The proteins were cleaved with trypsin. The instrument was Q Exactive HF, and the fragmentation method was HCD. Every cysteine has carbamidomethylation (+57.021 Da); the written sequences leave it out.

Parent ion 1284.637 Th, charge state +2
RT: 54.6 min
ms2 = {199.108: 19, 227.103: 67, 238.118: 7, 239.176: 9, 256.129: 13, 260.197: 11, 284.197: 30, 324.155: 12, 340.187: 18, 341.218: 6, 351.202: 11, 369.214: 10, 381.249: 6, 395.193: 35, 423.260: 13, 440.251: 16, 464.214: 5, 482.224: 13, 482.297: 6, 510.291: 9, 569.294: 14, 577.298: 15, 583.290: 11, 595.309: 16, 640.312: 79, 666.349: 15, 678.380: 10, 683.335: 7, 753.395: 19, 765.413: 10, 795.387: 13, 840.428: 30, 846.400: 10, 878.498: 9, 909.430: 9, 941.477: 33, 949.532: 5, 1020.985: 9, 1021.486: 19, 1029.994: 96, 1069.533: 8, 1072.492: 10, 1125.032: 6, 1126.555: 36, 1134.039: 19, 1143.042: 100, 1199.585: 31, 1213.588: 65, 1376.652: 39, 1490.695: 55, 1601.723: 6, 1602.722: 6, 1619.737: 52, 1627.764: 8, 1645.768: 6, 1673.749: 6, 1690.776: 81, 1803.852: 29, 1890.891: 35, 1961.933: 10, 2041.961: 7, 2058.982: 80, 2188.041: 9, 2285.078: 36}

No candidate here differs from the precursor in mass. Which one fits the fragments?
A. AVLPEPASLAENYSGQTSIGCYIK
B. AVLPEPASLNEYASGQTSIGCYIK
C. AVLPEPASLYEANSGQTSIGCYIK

Answer: A

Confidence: 99%
Ion assignments: 1143.042 = y21^2; 1029.994 = y19^2; 1690.776 = y15; 2058.982 = y19; 640.312 = y5; 227.103 = int(PE); 1213.588 = y11; 1490.695 = y13; 1619.737 = y14; 1376.652 = y12; 1126.555 = y10; 2285.078 = y21; 395.193 = int(PEPA); 1890.891 = y17; 941.477 = y8; 1199.585 = y22^2; 840.428 = y7; 284.197 = b3; 1803.852 = y16; 1021.486 = y19-NH3^2; 753.395 = y6; 1134.039 = y21-H2O^2; 199.108 = int(PE-CO); 340.187 = int(LPE); 595.309 = int(PEPASL); 440.251 = int(PASLA); 569.294 = int(PASLAE); 482.224 = int(PEPAS); 423.260 = y3; 256.129 = int(PAS); 324.155 = int(PEP); 583.290 = y4; 260.197 = y2; 369.214 = int(PASL); 1961.933 = y18; 765.413 = b8; 678.380 = b7; 510.291 = b5; 2188.041 = y20; 1020.985 = y19-H2O^2; 878.498 = b9; 1069.533 = y9; 2041.961 = y19-NH3; 238.118 = int(PAS-H2O); 381.249 = b4; 1602.722 = y14-NH3; 1673.749 = y15-NH3; 482.297 = a5; 1601.723 = y14-H2O; 949.532 = b10